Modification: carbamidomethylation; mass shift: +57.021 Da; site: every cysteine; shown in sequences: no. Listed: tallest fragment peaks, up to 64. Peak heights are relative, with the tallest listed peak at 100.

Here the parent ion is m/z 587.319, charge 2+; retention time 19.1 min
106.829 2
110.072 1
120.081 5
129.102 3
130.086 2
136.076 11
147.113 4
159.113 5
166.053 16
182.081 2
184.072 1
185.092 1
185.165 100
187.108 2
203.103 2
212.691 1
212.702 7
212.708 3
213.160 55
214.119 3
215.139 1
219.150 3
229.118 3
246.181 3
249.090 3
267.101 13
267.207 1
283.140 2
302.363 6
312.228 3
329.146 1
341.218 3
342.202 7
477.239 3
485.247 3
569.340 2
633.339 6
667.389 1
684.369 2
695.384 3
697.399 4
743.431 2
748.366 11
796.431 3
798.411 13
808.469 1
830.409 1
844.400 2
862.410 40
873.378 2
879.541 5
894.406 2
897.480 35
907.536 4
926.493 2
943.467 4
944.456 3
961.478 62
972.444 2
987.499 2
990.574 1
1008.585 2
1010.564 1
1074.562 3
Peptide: VIVNDRPITM[Oxidation]
Probability: 99%
Alternative assignments: n/a
Modified residues: oxidation on M10; Molecular formula: C50H88N14O16S; Calculated monoisotopic mass: 1172.6223 Da; Intensity explained: 80%; Bond coverage: 8 of 9; Precursor neutral mass: 1172.623 Da
Fragment matches:
- a2, 185.17
- y8, 961.48
- b2, 213.16
- y7, 862.41
- y8-CH4SO, 897.48
- y1, 166.05
- y2, 267.10
- y7-CH4SO, 798.41
- y6, 748.37
- y5, 633.34
- a8, 879.54
- b8, 907.54
- b6, 697.40
- y8-H2O, 943.47
- int VN, 214.12
- int VNDR, 485.25
- y9, 1074.56
- y4, 477.24
- y8-NH3, 944.46
- b3, 312.23
- y2-H2O, 249.09
- b9, 1008.59
- y7-H2O, 844.40
- y6-CH4SO, 684.37
- y5-CH4SO, 569.34
- y2-CH4SO, 203.10
- b9-H2O, 990.57
- int VND, 329.15
- int IT, 215.14
- y9-CH4SO, 1010.56

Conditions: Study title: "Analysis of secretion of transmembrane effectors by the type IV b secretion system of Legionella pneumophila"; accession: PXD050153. Sample organism: Legionella pneumophila. Digestion protease: trypsin. Spectra from Q Exactive, fragmentation method HCD.